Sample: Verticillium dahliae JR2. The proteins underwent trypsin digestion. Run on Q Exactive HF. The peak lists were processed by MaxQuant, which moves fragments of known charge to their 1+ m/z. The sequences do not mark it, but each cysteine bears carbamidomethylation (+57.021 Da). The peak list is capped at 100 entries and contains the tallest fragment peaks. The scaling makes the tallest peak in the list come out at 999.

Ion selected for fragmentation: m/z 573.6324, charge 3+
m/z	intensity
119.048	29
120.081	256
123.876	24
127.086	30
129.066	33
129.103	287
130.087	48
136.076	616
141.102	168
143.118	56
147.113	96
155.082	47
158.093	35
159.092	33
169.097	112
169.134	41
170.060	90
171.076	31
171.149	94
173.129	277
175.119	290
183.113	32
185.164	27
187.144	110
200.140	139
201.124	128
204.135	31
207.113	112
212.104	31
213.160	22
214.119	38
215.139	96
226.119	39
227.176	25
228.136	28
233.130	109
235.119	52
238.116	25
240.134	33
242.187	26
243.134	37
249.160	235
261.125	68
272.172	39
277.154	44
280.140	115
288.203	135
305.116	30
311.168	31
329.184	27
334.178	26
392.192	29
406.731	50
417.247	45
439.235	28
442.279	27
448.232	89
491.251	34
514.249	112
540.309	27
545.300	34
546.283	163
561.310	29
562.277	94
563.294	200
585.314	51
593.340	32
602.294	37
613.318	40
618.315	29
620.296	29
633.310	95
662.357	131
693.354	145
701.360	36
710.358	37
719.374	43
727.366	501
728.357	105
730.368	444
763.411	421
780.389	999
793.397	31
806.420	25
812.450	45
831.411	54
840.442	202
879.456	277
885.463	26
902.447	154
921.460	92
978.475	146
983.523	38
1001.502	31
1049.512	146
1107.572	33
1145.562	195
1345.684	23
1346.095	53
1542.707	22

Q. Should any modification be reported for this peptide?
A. Nope.

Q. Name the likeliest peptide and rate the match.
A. AAHPHVNIVSFEELR (high, 90%)

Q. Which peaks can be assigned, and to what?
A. 175.119 = y1, 288.203 = y2, 417.247 = y3, 546.283 = y4, 693.354 = y5, 780.389 = y6, 879.456 = y7, 280.140 = b3, 514.249 = b5, 613.318 = b6, 727.366 = b7, 840.442 = b8, 158.093 = y1-NH3, 812.450 = a8, 334.178 = internal-VSF, 448.232 = internal-PHVN, 561.310 = internal-PHVNI, 120.081 = Imm-F

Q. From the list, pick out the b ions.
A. b3, b5, b6, b7 and b8.

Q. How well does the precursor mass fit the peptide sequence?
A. We calculate m/z 573.6373, so the error is -8.5 ppm.

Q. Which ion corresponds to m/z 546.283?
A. m/z 546.283 is assigned as y4, that is, the last 4 residues (EELR), charge 1+.